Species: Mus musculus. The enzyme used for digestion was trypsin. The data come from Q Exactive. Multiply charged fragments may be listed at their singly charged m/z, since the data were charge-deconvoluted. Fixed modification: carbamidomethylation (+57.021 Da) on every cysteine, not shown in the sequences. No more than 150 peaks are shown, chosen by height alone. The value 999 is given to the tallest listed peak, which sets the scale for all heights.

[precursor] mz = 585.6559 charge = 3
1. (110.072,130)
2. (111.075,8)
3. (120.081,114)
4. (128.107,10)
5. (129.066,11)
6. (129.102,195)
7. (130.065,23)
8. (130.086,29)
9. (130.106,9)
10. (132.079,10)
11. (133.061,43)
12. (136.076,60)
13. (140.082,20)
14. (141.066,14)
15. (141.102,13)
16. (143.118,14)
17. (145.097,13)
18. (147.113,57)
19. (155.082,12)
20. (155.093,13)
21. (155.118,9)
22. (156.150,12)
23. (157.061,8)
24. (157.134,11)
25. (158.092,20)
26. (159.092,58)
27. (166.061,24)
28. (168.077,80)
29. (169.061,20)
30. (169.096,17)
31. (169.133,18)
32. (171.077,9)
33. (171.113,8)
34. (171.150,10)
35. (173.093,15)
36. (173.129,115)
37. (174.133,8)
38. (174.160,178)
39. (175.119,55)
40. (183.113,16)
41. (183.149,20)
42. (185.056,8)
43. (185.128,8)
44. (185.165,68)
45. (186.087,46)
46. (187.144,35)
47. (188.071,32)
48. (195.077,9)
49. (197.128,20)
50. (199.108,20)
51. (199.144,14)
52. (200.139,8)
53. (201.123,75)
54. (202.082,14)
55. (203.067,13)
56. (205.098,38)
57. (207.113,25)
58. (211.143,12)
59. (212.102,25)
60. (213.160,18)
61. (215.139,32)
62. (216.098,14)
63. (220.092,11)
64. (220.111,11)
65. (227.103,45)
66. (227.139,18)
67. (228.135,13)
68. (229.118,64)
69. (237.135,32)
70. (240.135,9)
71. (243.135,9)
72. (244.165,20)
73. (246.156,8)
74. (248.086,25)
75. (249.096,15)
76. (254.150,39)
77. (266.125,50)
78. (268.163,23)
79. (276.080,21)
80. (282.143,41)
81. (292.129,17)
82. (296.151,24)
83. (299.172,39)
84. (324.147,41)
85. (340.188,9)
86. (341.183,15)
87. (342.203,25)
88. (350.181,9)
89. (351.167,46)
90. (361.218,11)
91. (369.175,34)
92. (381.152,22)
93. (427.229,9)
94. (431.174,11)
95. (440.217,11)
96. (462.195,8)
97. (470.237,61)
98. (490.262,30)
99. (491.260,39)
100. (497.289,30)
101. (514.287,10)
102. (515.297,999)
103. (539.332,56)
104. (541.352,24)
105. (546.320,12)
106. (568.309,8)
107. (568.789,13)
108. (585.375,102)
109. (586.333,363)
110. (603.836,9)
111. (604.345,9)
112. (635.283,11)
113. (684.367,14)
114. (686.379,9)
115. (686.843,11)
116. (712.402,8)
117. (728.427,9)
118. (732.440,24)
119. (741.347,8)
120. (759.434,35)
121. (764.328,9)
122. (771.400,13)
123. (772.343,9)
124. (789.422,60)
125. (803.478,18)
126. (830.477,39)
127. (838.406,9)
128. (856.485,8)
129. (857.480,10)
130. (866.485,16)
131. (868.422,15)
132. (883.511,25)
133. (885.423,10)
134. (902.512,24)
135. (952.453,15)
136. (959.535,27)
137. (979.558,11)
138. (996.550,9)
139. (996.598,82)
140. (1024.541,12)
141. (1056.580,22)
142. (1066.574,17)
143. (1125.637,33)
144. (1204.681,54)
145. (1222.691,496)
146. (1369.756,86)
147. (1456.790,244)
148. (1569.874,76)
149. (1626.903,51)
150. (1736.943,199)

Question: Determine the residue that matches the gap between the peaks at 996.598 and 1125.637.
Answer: Peak-to-peak difference 129.039; matches glutamate (E), residue mass 129.043.

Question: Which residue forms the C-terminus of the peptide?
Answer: Arginine, R.

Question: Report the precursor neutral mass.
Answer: A neutral mass of 1753.946 Da follows from (m/z − 1.00728) × 3.

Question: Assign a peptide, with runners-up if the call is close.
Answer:
1. QGISFPEISTRPPLGR | 99%

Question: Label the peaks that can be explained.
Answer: 1222.691 y11, 1456.790 y13, 120.081 imm. F, 1369.756 y12, 996.598 y9, 168.077 b2-18, 1569.874 y14, 539.332 y5, 175.119 y1, 1204.681 y11-18, 1626.903 y15, 186.087 b2, 282.143 b3-17, 299.172 b3, 369.175 b4-17, 1125.637 y10, 883.511 y8, 158.092 a2, 169.061 b2-17, 866.485 y8-17, 684.367 int(PEISTR), 340.188 int(PEI)

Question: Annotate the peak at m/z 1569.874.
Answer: The signal at m/z 1569.874 is annotated y14: the last 14 residues (ISFPEISTRPPLGR), charge 1+.

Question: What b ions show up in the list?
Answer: b2 and b3.

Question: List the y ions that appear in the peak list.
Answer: y1, y5, y8, y9, y10, y11, y12, y13, y14 and y15.

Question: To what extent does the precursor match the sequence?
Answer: Referenced to the computed m/z of 585.6564, the error is -0.9 ppm.